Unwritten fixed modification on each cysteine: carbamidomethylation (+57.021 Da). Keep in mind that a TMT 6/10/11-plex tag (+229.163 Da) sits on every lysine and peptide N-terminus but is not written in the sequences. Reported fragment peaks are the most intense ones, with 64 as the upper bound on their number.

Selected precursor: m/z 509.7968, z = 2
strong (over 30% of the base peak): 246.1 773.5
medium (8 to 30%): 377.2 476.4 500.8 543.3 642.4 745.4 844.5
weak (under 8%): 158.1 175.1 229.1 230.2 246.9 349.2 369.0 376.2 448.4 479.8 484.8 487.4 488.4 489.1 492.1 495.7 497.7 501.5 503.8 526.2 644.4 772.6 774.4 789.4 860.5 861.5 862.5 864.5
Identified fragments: y1 +R 175.1, y2 +A 246.1, y5 +PAE 543.3, y6 +V 642.4, b1 +F 377.2, b2 +V 476.4, b4 +PA 644.4, b5 +E 773.5, b6 +A 844.5, y1-NH3 158.1, y2-NH3 229.1, a2 448.4, a5 745.4, prec-H2O²⁺ 500.8, b5 iso1 774.4
Rank 1: FVPAEAR (confidence 0.95)
Modified residues: only the fixed ones | Error: -1.9 ppm | Share of listed intensity explained: 81% | Bond coverage: 5 of 6 | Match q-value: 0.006 | Protein match: Large subunit GTPase 1 homolog (LSG1, Q9H089) | Location: 82-88 | Residues the ladder does not order: P3-A4

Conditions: The sample comes from Homo sapiens. Recorded for this sample: fraction: 2. Peptides were generated by digestion with trypsin. The instrument in this experiment was Orbitrap Fusion Lumos; ions were fragmented by CID. The fragment scans are low resolution (about ±0.5 m/z).